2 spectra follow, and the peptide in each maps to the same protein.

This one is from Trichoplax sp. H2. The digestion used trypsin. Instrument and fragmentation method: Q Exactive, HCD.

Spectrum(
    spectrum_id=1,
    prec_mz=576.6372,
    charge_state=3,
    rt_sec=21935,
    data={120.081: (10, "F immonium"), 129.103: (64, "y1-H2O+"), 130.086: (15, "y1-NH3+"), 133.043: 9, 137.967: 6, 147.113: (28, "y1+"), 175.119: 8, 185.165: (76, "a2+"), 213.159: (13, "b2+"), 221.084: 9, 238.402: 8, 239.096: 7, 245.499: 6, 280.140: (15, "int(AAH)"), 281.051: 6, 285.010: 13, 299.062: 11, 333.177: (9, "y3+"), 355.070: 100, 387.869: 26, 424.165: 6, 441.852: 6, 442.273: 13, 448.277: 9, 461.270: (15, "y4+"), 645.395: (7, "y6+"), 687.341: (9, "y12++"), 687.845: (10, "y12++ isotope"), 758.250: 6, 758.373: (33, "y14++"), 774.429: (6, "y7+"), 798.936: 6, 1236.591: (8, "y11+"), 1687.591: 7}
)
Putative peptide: LVAAHFEADEAIKADK
Probability correct: 99%

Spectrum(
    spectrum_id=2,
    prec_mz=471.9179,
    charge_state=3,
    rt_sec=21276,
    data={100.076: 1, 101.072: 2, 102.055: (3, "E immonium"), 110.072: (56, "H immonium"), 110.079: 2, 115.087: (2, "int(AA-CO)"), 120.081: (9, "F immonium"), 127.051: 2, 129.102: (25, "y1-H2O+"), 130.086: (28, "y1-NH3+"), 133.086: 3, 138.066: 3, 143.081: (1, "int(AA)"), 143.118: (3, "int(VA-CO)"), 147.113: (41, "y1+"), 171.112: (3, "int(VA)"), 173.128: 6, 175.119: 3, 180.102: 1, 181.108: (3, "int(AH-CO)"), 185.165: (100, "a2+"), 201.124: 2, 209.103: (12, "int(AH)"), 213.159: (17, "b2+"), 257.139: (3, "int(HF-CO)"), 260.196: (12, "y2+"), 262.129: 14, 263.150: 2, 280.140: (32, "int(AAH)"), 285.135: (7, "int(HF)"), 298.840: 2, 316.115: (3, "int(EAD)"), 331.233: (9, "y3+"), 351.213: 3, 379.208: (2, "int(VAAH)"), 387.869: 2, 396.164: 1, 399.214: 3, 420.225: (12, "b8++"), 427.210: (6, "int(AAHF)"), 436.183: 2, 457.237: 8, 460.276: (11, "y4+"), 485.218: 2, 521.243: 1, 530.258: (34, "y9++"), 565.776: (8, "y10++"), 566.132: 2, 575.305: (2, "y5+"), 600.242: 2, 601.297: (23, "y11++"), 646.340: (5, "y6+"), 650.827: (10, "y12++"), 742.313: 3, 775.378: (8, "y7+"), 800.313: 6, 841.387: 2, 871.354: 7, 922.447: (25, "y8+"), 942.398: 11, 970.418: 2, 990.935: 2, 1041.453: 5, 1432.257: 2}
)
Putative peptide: LVAAHFEADEAIK
Probability correct: 99%

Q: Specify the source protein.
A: Uncharacterized protein (TRIADDRAFT_63110, B3RW74, Trichoplax adhaerens).

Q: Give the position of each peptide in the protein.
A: LVAAHFEADEAIK (104-116), LVAAHFEADEAIKADK (104-119).

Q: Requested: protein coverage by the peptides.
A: Of 205 residues, they cover 16 (8%).